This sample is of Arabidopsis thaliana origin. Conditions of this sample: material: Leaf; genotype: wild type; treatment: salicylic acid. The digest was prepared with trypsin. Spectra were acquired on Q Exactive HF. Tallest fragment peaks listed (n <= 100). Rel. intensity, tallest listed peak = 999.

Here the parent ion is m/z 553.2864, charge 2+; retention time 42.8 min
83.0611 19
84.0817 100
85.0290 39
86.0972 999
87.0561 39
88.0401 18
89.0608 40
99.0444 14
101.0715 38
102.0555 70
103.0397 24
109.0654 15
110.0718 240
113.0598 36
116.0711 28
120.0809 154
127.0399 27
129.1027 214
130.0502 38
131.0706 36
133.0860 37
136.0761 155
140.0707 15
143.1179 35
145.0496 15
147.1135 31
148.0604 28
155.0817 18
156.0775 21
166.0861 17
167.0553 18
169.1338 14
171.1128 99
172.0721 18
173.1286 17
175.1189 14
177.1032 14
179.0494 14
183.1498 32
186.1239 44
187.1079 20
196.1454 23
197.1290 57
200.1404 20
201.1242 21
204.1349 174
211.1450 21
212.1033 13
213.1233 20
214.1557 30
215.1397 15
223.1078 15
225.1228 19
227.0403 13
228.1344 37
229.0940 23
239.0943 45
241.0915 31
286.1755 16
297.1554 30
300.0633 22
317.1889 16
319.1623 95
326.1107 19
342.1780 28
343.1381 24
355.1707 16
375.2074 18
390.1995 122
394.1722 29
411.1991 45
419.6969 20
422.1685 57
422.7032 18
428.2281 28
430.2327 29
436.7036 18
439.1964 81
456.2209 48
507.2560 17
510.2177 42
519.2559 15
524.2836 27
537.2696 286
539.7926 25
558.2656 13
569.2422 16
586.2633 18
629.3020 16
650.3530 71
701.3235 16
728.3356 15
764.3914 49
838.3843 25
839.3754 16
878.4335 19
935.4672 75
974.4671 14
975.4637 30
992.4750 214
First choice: IGGNNIFADGK
Assignment confidence: near certain, 99%
Formula: C48H76N14O16
Error: +1.7 ppm
Cleavages seen: 10 of 10
Order not shown by the fragments: none
Assigned peaks:
86.0972 → immonium L/I
537.2696 → y(5)
129.1027 → y(1)-18
992.4750 → y(10)
204.1349 → y(2)
120.0809 → immonium F
390.1995 → y(4)
84.0817 → immonium K-17
171.1128 → b(2)
319.1623 → y(3)
439.1964 → b(5)-17
935.4672 → y(9)
650.3530 → y(6)
764.3914 → y(7)
456.2209 → b(5)
186.1239 → y(2)-18
87.0561 → immonium N
228.1344 → b(3)
143.1179 → a(2)
147.1135 → y(1)
975.4637 → y(10)-17
342.1780 → b(4)
428.2281 → a(5)
343.1381 → int. GGNN
229.0940 → int. NN
200.1404 → a(3)
187.1079 → y(2)-17
878.4335 → y(8)
88.0401 → immonium D
172.0721 → int. GN
519.2559 → y(5)-18
974.4671 → y(10)-18